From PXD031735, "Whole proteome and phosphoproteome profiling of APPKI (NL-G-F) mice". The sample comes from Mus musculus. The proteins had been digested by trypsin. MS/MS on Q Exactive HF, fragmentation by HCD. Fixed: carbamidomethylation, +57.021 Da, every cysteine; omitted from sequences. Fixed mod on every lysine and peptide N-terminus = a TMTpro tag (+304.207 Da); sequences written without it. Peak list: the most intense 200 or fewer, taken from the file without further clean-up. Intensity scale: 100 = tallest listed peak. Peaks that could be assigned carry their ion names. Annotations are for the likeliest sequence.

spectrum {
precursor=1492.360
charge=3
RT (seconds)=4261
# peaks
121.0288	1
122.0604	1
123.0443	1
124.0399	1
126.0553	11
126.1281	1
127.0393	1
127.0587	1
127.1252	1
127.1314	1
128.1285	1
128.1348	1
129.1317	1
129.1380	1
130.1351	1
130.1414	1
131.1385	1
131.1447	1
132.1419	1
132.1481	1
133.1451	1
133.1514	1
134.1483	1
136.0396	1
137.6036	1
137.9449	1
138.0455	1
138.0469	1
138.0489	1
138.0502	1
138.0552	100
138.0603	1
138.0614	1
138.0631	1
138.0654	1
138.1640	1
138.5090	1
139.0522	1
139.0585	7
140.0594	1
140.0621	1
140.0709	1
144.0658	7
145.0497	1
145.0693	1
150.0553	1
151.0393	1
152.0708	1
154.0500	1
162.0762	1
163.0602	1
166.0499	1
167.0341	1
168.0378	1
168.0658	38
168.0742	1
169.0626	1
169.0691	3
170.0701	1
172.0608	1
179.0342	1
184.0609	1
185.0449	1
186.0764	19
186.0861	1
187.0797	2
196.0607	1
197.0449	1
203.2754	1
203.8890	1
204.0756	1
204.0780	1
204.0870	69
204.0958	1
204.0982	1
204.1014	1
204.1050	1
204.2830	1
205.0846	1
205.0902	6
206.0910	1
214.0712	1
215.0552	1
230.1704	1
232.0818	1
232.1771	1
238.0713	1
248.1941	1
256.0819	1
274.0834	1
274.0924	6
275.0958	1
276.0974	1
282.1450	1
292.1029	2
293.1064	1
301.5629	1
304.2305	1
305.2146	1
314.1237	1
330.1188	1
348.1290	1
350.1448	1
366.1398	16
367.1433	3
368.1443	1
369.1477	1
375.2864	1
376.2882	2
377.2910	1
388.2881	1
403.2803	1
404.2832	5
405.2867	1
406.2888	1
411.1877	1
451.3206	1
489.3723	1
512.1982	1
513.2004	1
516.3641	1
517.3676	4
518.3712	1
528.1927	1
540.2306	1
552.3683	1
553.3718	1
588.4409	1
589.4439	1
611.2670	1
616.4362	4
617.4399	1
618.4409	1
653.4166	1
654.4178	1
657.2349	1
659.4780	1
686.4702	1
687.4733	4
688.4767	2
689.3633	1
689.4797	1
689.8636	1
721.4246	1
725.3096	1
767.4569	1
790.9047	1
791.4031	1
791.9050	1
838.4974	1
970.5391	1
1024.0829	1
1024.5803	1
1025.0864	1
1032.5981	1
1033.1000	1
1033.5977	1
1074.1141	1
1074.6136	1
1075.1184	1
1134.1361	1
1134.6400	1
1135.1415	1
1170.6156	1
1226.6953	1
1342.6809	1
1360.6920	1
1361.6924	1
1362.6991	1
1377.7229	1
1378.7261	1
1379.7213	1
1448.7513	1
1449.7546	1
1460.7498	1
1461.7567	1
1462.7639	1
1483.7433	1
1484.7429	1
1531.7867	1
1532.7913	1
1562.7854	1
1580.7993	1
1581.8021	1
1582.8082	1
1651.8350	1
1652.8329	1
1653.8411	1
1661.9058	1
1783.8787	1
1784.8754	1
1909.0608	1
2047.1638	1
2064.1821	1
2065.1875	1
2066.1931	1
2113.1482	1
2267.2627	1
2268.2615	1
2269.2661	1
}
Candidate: none found